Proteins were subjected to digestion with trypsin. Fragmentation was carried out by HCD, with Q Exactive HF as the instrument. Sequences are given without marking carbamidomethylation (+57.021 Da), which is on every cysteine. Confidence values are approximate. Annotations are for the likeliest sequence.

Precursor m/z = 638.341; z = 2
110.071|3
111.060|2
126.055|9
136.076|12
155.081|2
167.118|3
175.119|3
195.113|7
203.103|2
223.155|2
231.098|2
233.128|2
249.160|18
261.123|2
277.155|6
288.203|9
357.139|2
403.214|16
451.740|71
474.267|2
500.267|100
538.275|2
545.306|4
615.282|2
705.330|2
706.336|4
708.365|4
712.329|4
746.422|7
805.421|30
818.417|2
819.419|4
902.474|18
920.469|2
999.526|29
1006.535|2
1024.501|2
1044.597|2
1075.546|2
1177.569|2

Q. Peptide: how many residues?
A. The peptide is 11 residues long.

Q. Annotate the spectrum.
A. {"136.076": "immonium Y", "167.118": "internal-PP-CO", "175.119": "y1", "195.113": "internal-PP", "233.128": "internal-PY-CO", "249.160": "a2", "261.123": "internal-PY", "277.155": "b2", "288.203": "y2", "403.214": "y7^2", "451.740": "y8^2", "474.267": "y4", "500.267": "y9^2", "545.306": "y5", "615.282": "internal-PPYAGE", "708.365": "y6", "805.421": "y7", "902.474": "y8", "999.526": "y9"}

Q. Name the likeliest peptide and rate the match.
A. YIPPPYAGEIR
Assignment confidence: confident, 99%

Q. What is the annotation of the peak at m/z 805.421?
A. The identity of the m/z 805.421 peak is y7: the last 7 residues (PYAGEIR), charge 1+.

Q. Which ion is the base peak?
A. It is y9^2 at m/z 500.267: the last 9 residues (PPPYAGEIR), charge 2+.

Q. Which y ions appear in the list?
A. y1, y2, y4, y5, y6, y7, y8 and y9.